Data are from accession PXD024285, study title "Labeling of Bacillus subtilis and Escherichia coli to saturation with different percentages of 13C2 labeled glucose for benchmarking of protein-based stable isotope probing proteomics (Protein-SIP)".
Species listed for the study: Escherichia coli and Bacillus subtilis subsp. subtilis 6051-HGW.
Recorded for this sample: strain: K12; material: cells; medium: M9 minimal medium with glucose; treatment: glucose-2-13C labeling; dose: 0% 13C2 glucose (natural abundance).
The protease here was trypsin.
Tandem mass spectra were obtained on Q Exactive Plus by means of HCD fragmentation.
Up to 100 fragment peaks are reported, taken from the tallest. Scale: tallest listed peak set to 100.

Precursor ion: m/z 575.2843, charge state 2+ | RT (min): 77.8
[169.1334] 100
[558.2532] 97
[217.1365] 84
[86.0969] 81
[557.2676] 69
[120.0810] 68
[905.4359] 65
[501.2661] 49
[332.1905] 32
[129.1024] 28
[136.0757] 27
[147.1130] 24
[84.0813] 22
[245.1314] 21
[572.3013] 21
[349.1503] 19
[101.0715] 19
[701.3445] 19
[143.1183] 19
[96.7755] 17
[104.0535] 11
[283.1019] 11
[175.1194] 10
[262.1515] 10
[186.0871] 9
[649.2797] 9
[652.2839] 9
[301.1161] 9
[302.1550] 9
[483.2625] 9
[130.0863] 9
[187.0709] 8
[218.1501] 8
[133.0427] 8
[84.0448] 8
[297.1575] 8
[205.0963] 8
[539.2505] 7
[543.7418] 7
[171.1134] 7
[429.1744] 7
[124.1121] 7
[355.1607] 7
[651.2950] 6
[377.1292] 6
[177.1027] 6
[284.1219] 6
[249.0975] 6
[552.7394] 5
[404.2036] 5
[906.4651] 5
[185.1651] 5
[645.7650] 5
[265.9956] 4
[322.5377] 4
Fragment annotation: a2 (217.14), L/I immonium (86.10), F immonium (120.08), y9 (905.44), y5 (501.27), y1-H2O (129.10), y1 (147.11), K-NH3 immonium (84.08), b2 (245.13), y6 (572.30), y7 (701.34), M immonium (104.05), b3 (302.16), y5-H2O (483.26), y1-NH3 (130.09), internal GE (187.07), y2 (218.15), E-H2O immonium (84.04), internal GF (205.10), internal EAPG (355.16), internal GF-CO (177.10), internal PGE (284.12)
First choice: LMGFEAPGEAK
Confidence: 99%
Modifications: none | Precursor error: +0.4 ppm | Share of listed intensity explained: 50% | Bonds covered: 7 of 10 | From protein: DNA-cytosine methyltransferase (dcm, P0AEE0) | Protein's organism: Escherichia coli | Measured neutral mass: 1148.554 Da | Residues the ladder does not order: L1-M2, P7-E9